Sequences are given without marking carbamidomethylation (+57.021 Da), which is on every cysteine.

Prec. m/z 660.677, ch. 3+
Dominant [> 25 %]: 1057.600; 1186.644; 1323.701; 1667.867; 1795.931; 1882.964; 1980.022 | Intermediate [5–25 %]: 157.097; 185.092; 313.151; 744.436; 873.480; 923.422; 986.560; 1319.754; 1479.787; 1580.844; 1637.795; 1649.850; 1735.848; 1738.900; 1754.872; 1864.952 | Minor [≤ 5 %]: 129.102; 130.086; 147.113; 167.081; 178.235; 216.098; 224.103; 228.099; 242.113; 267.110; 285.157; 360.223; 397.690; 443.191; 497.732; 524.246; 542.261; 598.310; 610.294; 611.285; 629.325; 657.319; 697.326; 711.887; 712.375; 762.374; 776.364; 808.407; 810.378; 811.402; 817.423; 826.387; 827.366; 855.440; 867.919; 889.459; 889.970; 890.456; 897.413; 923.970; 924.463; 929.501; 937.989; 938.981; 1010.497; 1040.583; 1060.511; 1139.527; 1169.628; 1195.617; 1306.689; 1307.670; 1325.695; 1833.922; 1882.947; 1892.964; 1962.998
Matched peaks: 147.113 [y1 +K] | 360.223 [y3 +NV] | 744.436 [y6 +LRD] | 873.480 [y7 +E] | 986.560 [y8 +L] | 1057.600 [y9 +A] | 1186.644 [y10 +E] | 1323.701 [y11 +H] | 711.887 [y12++ +V] | 1479.787 [y13 +G] | 1580.844 [y14 +T] | 1667.867 [y15 +S] | 1738.900 [y16 +A] | 1795.931 [y17 +G] | 1882.964 [y18 +S] | 185.092 [b2 +PS] | 242.113 [b3 +G] | 313.151 [b4 +A] | 657.319 [b8] | 397.690 [b9++ +H] | 923.422 [b10 +E] | 497.732 [b11++ +A] | 867.919 [b17++] | 1833.922 [b18 +V] | 129.102 [y1-H2O] | 130.086 [y1-NH3] | 1040.583 [y9-NH3] | 1169.628 [y10-NH3] | 1306.689 [y11-NH3] | 1649.850 [y15-H2O] | 889.459 [y17-H2O++] | 1864.952 [y18-H2O] | 167.081 [b2-H2O] | 224.103 [b3-H2O] | 776.364 [b9-H2O] | 157.097 [a2] | 285.157 [a4] | 629.325 [a8] | 1980.022 [p] | 216.098 [int(SGA)] | 267.110 [int(HE)]
Call: PSGASTGVHEALELRDNVK
Probability correct: 99%
Theoretical neutral mass: 1979.0072 Da; Matched intensity: 84%; Cleavages seen: 16 of 18; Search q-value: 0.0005; Observed mass: 1979.009 Da; Termini: one end was not made by the enzyme; Order taken from the database: L14-D16

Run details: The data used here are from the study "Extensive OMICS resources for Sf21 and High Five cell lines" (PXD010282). The study's record names Spodoptera frugiperda and Trichoplusia ni. Experimental condition: strain: High Five; material: cells; extract: tryptic peptides, high pH reversed-phase prefractionated; method: MaxQuant Andromeda peak list, HCD FTMS. Cleavage enzyme: trypsin. Charge deconvolution was applied to those fragments whose charge was readable.